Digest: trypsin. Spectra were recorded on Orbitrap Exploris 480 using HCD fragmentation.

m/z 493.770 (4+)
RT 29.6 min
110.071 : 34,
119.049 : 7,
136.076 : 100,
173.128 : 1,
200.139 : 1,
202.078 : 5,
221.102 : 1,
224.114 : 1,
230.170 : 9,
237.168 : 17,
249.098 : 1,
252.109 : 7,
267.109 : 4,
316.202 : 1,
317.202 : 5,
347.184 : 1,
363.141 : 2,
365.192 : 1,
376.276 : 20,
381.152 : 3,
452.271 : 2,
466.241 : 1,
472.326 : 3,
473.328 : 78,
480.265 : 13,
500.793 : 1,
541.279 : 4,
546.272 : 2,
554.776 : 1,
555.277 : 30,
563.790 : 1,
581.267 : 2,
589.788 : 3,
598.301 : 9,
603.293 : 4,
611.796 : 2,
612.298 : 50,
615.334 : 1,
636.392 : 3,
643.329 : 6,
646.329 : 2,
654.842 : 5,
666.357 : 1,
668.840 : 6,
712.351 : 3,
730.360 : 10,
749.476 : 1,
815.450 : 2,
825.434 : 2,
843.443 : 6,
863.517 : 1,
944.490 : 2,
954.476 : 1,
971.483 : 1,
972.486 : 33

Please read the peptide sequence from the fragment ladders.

Given a precursor m/z of 493.770 and a charge of 4+, the neutral mass equals 1971.051 Da.

y-ion ladder, read starting at the C-terminus, from H2O plus a proton (19.018):
y1 376.276: +357.258 = K(+229.16)
y2 473.328: +97.052 = P
y3 636.392: +163.064 = Y
y4 749.476: +113.084 = L/I
y5 863.517: +114.041 = N
Delta mass, final y ion to intact peptide (MH+): 1108.54 = a stretch of undetermined residues

Starting from a proton (1.007), the b series reads from the N-terminus:
b1 317.202: +316.195 = S with the terminal +229.16
b2 480.265: +163.063 = Y
b3 643.329: +163.064 = Y
b4 730.360: +87.031 = S
b5 843.443: +113.083 = L/I
b6 972.486: +129.043 = E

The complement of y 863.517 lies 137.06 from b 972.486: H

This spectrum was matched to [+229.1629]-SYYSIEHNIYPK[+229.1629], which has a computed mass of 1971.051 Da. The masses do not tell L from I, so that choice is not read from the ladders.

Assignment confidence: firm, 99%
Assignments:
m/z 110.071: imm H
m/z 136.076: imm Y
m/z 224.114: HN-CO internal
m/z 230.170: whole tag
m/z 237.168: y_2²⁺
m/z 249.098: EH-H2O internal
m/z 252.109: HN internal
m/z 267.109: EH internal
m/z 317.202: b_1
m/z 363.141: EHN-H2O internal
m/z 365.192: HNI internal
m/z 376.276: y_1
m/z 381.152: EHN internal
m/z 452.271: a_2
m/z 473.328: y_2
m/z 480.265: b_2
m/z 500.793: y_6²⁺
m/z 546.272: b_7-H2O²⁺
m/z 555.277: b_7²⁺
m/z 603.293: b_8-H2O²⁺
m/z 612.298: b_8²⁺
m/z 615.334: a_3
m/z 636.392: y_3
m/z 643.329: b_3
m/z 668.840: b_9²⁺
m/z 712.351: b_4-H2O
m/z 730.360: b_4
m/z 749.476: y_4
m/z 815.450: a_5
m/z 825.434: b_5-H2O
m/z 843.443: b_5
m/z 863.517: y_5
m/z 944.490: a_6
m/z 954.476: b_6-H2O
m/z 972.486: b_6